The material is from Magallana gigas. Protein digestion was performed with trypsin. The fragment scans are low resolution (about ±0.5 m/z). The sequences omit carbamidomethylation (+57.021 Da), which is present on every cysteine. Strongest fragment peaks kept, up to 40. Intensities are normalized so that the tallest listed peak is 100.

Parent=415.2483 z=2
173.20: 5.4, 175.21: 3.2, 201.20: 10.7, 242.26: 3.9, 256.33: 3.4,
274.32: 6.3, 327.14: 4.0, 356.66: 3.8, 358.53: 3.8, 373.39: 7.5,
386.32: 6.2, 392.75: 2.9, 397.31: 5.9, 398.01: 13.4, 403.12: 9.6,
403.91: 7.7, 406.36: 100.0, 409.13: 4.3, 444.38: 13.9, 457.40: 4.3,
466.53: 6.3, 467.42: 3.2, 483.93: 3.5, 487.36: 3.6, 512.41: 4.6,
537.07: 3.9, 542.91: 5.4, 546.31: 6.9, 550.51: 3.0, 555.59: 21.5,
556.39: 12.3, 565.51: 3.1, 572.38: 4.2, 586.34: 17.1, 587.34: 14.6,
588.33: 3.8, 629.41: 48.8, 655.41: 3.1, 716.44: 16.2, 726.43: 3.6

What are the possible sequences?
LSGQAVVR (high, 99%)

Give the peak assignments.
a2 at 173.20, y1 at 175.21, b2 at 201.20, y2-H2O at 256.33, y2 at 274.32, y3 at 373.39, b4 at 386.32, p-H2O++ at 406.36, y4 at 444.38, b5 at 457.40, b6 at 556.39, y5 at 572.38, y6 at 629.41, b7 at 655.41, y7 at 716.44